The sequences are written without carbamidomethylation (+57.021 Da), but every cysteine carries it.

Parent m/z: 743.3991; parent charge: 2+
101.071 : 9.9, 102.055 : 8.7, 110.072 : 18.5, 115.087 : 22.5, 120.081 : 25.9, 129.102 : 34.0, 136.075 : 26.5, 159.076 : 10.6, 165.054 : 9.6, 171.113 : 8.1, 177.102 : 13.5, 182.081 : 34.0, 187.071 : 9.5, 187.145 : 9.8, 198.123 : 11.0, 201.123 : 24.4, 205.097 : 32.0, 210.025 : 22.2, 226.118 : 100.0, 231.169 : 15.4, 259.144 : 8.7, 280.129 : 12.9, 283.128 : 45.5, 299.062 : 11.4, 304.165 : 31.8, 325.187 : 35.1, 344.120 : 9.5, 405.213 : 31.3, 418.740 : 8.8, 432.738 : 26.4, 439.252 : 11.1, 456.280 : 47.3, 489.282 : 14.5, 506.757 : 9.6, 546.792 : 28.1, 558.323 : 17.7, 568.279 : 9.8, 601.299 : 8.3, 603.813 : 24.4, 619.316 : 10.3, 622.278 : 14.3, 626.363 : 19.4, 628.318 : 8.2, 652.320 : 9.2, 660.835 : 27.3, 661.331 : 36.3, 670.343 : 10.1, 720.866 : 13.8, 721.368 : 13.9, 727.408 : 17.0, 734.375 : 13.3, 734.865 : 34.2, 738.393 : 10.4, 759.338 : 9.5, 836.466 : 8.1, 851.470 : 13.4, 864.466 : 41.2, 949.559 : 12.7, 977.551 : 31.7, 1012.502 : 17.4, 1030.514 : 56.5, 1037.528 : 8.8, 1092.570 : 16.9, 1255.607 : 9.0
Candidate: TGEGQKLGSTAPQVL, 90%
Formula: C63H108N18O23; Monoisotopic mass: 1484.7835 Da; Bonds covered: 4 of 14; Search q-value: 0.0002; Measured neutral mass: 1484.784 Da; Stretches of unproven order: T1-G2, E3-K6, L7-A11, P12-Q13, V14-L15
Fragment ions: 101.071 (imm(Q)) | 102.055 (imm(E)) | 159.076 (b2) | 231.169 (y2) | 439.252 (y4-NH3) | 456.280 (y4) | 506.757 (b11-H2O++) | 601.299 (b6) | 619.316 (b13-H2O++) | 628.318 (b13++) | 1012.502 (b11-H2O) | 1030.514 (b11) | 1255.607 (b13)

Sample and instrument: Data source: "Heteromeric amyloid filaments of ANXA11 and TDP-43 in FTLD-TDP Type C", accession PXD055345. The sample analysed here came from Homo sapiens. Recorded for this sample: material: prefrontal cortex, sarkosyl-insoluble filament extract; clinical group: FTLD-TDP type C; extract: sarkosyl-insoluble, chymotrypsin digest; fraction: 2. Enzyme used for proteolysis: chymotrypsin. Run on Q Exactive Plus, fragmented with HCD.